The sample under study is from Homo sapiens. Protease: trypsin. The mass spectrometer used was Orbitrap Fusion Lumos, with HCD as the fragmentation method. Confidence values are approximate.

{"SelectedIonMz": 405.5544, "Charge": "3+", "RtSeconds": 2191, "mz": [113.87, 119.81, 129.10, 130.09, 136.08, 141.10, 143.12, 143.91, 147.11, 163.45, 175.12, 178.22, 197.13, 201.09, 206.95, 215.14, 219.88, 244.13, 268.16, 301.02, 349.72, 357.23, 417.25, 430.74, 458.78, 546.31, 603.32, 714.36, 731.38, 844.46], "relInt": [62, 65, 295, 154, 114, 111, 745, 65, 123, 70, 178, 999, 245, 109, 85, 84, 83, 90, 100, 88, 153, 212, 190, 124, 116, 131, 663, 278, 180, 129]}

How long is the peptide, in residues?
It contains 10 residues.

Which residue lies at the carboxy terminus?
R, that is, arginine.

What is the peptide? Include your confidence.
AVEALQGEK[GG]R, 99%

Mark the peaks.
| m/z | ion |
|---|---|
| 175.12 | y1 |
| 417.25 | y2 |
| 546.31 | y3 |
| 603.32 | y4 |
| 731.38 | y5 |
| 844.46 | y6 |
| 714.36 | y5-NH3 |
| 143.12 | a2 |
| 201.09 | internal EA |

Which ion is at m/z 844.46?
m/z: 844.46 | Ion: y6 | Description: the last 6 residues (LQGEKR), charge 1+

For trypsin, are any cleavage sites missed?
No.

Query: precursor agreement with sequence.
The theoretical m/z is 405.5544, which gives an error of -0.1 ppm.

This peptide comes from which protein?
Mitotic checkpoint serine/threonine-protein kinase BUB1 beta (BUB1B, O60566), residues 105 to 114.